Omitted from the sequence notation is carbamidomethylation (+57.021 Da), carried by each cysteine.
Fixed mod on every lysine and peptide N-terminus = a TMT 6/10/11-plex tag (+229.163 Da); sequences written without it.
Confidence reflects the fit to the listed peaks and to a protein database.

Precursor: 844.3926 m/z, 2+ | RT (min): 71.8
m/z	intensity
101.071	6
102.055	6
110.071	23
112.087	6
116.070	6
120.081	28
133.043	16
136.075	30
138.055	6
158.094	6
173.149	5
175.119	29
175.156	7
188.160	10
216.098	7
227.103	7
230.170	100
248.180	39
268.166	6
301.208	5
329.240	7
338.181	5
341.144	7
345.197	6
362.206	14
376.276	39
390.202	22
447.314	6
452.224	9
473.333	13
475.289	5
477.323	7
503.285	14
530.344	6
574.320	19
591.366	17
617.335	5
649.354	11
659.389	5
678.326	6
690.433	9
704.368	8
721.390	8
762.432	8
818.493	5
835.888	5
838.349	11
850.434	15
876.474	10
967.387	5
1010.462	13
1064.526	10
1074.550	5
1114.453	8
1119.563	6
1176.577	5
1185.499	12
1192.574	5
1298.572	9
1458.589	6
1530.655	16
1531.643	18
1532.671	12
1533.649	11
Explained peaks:
  175.119 y1 +R
  338.181 y2 +Y
  452.224 y3 +N
  678.326 y5 +PE
  838.349 y6 +C
  967.387 y7 +E
  1114.453 y8 +F
  1185.499 y9 +A
  1298.572 y10 +L
  390.202 b1 +C
  503.285 b2 +L
  574.320 b3 +A
  721.390 b4 +F
  850.434 b5 +E
  1010.462 b6 +C
  158.094 y1-NH3
  362.206 a1
  475.289 a2
  341.144 internal PEN
  102.055 imm(E)
  112.087 imm(R-NH3)
  120.081 imm(F)
  133.043 imm(C(cam))
  136.075 imm(Y)
  230.170 intact tag
Plausible peptides:
* CLAFECPENYR (99%)
Intensity explained: 51% | From protein: Fibulin-1 (FBLN1, A0A3Q1MJB2) | Stretches of unproven order: P7-E8

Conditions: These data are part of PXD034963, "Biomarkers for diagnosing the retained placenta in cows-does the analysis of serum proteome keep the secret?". Species sampled: Bos taurus. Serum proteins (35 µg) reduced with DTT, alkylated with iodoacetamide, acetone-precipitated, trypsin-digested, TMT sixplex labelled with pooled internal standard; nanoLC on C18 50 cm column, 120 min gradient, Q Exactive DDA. Recorded for this sample: material: serum; time: 12-24 h after calving; mixed groups: retained placenta and physiologic puerperium samples plus pooled internal standard. The digest was prepared with trypsin. Which instrument? Q Exactive.